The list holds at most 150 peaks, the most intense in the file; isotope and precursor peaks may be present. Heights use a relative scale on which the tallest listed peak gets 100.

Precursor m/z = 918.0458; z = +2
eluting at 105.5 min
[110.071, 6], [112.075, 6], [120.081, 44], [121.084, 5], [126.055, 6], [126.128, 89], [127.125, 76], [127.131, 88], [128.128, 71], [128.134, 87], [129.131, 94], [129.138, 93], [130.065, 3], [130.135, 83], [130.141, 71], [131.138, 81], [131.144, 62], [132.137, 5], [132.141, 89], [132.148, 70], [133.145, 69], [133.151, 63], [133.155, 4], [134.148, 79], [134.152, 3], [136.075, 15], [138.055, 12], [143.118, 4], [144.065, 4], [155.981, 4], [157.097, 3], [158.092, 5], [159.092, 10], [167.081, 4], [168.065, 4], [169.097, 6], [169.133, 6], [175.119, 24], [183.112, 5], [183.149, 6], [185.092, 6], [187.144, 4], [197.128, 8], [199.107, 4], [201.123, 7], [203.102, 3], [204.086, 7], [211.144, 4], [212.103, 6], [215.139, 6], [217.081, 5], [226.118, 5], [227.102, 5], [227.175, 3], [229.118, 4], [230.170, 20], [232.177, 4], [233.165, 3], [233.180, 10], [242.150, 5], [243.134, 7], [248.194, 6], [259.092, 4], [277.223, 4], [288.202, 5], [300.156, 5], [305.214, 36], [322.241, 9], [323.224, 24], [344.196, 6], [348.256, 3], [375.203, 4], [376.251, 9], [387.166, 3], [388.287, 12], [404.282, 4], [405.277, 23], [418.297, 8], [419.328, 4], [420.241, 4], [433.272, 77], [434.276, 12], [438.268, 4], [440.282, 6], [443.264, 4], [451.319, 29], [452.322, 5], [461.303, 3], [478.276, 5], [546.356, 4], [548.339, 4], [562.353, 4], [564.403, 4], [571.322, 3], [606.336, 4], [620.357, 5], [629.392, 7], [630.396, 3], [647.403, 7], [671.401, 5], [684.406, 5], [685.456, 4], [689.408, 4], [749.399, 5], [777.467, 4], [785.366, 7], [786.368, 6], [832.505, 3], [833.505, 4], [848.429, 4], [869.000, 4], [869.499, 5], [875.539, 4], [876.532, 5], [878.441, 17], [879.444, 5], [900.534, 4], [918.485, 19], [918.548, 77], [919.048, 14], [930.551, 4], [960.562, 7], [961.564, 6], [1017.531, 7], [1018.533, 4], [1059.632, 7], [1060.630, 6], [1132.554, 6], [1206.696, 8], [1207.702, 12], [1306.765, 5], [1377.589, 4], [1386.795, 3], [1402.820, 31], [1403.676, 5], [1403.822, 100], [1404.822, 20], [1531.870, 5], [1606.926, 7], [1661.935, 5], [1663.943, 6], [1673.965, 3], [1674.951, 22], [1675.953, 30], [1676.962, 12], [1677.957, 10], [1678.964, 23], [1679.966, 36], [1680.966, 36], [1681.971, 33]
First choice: (+304.21)-QPVFVQLLQGVFR (prob. 99%)
Formula: C81[13C]7H140N20[15N]2O20
Monoisotopic mass: 1834.0790 Da
Cleavages seen: 8 of 12
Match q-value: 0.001
Protein's organism: Homo sapiens
Fragment assignments:
imm(F)	120.08
imm(F) M+1	121.08
tag reporter	126.13
tag reporter	127.13
tag reporter	127.13
tag reporter	128.13
tag reporter	128.13
tag reporter	129.13
tag reporter	129.14
tag reporter	130.14
tag reporter	130.14
tag reporter	131.14
tag reporter	131.14
tag reporter	132.14
tag reporter	132.14
tag reporter	132.15
tag reporter	133.15
tag reporter	133.15
tag reporter	133.16
tag reporter	134.15
tag reporter	134.15
y1-NH3	158.09
y1	175.12
tag ion	305.21
int. PVF	344.20
int. FVQ	375.20
a1	405.28
b1	433.27
b1 M+1	434.28
int. PVFV	443.26
y4	478.28
int. PVFVQ	571.32
y5	606.34
b3	629.39
b3 M+1	630.40
int. PVFVQL	684.41
y7	832.51
y7 M+1	833.51
y8	960.56
y8 M+1	961.56
y9	1059.63
y9 M+1	1060.63
y10	1206.70
y10 M+1	1207.70
y12	1402.82

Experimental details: Source organism: Homo sapiens. Proteins were digested with trypsin. MS/MS on Orbitrap Exploris 480, fragmentation by HCD.